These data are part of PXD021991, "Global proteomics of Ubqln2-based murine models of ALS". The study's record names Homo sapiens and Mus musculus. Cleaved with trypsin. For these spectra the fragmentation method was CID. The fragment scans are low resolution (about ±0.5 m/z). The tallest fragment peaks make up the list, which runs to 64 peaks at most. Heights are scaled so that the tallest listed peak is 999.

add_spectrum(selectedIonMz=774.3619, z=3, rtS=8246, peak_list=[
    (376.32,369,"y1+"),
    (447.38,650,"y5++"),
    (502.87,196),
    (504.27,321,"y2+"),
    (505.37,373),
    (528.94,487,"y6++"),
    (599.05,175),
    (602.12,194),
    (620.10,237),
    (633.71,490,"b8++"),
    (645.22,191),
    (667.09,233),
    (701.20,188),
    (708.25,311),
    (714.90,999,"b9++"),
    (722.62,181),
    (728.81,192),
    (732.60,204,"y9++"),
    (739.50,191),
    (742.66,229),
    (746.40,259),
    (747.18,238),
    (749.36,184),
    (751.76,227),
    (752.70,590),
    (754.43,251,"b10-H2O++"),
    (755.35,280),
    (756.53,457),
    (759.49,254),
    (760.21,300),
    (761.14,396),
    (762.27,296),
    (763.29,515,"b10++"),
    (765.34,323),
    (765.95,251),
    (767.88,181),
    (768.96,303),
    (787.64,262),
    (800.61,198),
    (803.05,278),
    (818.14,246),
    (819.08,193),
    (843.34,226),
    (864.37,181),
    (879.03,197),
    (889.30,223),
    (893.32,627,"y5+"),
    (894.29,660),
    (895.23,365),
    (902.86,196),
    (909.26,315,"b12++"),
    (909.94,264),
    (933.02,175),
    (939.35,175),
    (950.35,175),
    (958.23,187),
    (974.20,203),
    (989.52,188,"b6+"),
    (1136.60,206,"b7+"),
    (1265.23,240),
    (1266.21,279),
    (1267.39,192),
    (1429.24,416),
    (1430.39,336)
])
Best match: [TMT6plex]-C[Carbamidomethyl]SMSYMFEYPEYQK[TMT6plex] [99%]
Modified residues: a TMT 6/10/11-plex tag on the N-terminus, carbamidomethylation on C1 and a TMT 6/10/11-plex tag on K14; Elemental formula: C99[13C]8H155N19[15N]2O30S3; Calculated monoisotopic mass: 2320.0620 Da; Matched intensity: 30%; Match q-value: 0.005; Precursor neutral mass: 2320.064 Da